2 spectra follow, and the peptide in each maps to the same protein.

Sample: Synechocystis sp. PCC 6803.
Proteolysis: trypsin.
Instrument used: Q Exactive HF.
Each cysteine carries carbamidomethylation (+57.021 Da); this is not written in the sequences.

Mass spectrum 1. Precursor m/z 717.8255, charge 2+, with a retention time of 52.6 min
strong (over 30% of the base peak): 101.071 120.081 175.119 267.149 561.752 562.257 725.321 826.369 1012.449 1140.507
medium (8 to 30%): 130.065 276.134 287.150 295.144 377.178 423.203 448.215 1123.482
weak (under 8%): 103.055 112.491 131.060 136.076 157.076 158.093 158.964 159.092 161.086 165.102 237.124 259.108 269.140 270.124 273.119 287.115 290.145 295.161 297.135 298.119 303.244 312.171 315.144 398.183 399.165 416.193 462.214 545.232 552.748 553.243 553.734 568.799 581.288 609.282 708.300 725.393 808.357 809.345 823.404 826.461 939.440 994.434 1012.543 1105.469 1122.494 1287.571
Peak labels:
- y1, 175.119
- y2, 290.145
- y3, 377.178
- y4, 448.215
- y5, 562.257
- y6, 725.321
- y7, 826.369
- y8, 1012.449
- y9, 1140.507
- y10, 1287.571
- b2, 295.144
- b3, 423.203
- b4, 609.282
- y1-NH3, 158.093
- y2-NH3, 273.119
- y5-NH3, 545.232
- y6-NH3, 708.300
- y7-H2O, 808.357
- y7-NH3, 809.345
- y8-H2O, 994.434
- y9-H2O, 1122.494
- y9-NH3, 1123.482
- y9-H2O++, 561.752
- a2, 267.149
- a4, 581.288
- int(FQ), 276.134
- int(QW-CO), 287.150
- int(QW), 315.144
- int(QWT-H2O), 398.183
- int(QWT), 416.193
- int(FQW), 462.214
- Imm-Q, 101.071
- Imm-F, 120.081
- Imm-Y, 136.076
- Imm-W, 159.092
Top hit: FFQWTYNASDR (99%)

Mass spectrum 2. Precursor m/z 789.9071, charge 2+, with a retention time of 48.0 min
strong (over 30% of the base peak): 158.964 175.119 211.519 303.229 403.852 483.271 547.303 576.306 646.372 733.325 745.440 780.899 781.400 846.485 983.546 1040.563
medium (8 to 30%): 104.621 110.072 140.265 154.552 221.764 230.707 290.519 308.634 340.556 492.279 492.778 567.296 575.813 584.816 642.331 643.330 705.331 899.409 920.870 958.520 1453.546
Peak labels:
- y1, 175.119
- y4, 547.303
- y5, 646.372
- y6, 745.440
- y7, 846.485
- y8, 983.546
- y8++, 492.279
- y9, 1040.563
- y10++, 584.816
- y11++, 642.331
- b7, 733.325
- y8-H2O++, 483.271
- y10-H2O++, 575.813
- y10-NH3++, 576.306
- a7, 705.331
- precursor-H2O++, 780.899
- precursor-NH3++, 781.400
- Imm-H, 110.072
Top hit: [Gln->pyro-Glu]-QAIDQGHTVVCLVR (99%)

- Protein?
  Photosystem II assembly factor Ycf39 (ycf39, P74429).

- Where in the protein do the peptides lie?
  QAIDQGHTVVCLVR (19-32), FFQWTYNASDR (244-254).

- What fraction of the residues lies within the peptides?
  The coverage comes to 25 of 326 residues, or 8%.